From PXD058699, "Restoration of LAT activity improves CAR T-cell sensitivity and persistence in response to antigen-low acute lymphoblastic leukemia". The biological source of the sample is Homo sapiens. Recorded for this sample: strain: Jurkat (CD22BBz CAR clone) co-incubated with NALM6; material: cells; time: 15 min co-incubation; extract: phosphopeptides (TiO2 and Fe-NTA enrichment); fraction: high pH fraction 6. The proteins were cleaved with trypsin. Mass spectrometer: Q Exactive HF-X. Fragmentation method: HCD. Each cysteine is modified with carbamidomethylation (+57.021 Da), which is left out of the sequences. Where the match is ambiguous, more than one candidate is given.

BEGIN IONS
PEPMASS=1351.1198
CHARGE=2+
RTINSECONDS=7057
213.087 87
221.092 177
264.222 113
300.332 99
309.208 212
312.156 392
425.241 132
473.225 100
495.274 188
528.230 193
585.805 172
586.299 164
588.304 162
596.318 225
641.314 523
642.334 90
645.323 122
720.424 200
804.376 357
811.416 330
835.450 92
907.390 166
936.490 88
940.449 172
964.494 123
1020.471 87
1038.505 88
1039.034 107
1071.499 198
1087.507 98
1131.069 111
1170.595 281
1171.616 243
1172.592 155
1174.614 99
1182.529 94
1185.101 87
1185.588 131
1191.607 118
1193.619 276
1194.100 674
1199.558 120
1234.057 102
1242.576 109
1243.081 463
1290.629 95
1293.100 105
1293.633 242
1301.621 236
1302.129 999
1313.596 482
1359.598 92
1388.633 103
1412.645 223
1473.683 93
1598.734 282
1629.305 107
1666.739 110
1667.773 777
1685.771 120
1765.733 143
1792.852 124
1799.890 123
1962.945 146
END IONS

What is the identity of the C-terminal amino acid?
Lysine (K)

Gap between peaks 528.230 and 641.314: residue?
The step is 113.084; leucine or isoleucine (L/I) has residue mass 113.084 and matches it.

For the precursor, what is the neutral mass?
2700.225 Da; that is (m/z − 1.00728) times 2.

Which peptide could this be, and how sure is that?
TDPVDIYK[+4.0251]S[+79.9663]WVNQMESQTGEASK[+4.0251] (99%)

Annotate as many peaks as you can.
| m/z | ion |
|---|---|
| 213.09 | int(DP) |
| 309.21 | y3 |
| 312.16 | int(DPV) |
| 425.24 | int(PVDI) |
| 495.27 | y5 |
| 528.23 | b5 |
| 588.30 | int(PVDIY) |
| 596.32 | y6 |
| 641.31 | b6 |
| 720.42 | int(PVDIYK[+4.0251]) |
| 804.38 | b7 |
| 811.42 | y8 |
| 936.49 | b8 |
| 940.45 | y9 |
| 1038.51 | y18-H3PO4^2+ |
| 1071.50 | y10 |
| 1087.51 | y18^2+ |
| 1182.53 | y11-NH3 |
| 1191.61 | b10-H3PO4 |
| 1194.10 | y21-H3PO4^2+ |
| 1199.56 | y11 |
| 1234.06 | y21-H2O^2+ |
| 1243.08 | y21^2+ |
| 1302.13 | p-H3PO4^2+ |
| 1313.60 | y12 |
| 1388.63 | b11 |
| 1412.65 | y13 |
| 1598.73 | y14 |
| 1667.77 | y15-H3PO4 |
| 1765.73 | y15 |
| 1792.85 | b15-H3PO4 |
| 1799.89 | y16-H3PO4 |
| 1962.95 | y17-H3PO4 |

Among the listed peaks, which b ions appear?
b5, b6, b7, b8 and b11.

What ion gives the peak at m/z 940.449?
The peak at m/z 940.449 is assigned to y9, which represents the last 9 residues (ESQTGEASK), charge 1+.

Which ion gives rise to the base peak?
The peak at m/z 1302.129 comes from p-H3PO4^2+, that is, the whole peptide after loss of phosphoric acid.

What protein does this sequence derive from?
Ras GTPase-activating-like protein IQGAP1 (IQGAP1, P46940), residues 1089 to 1111.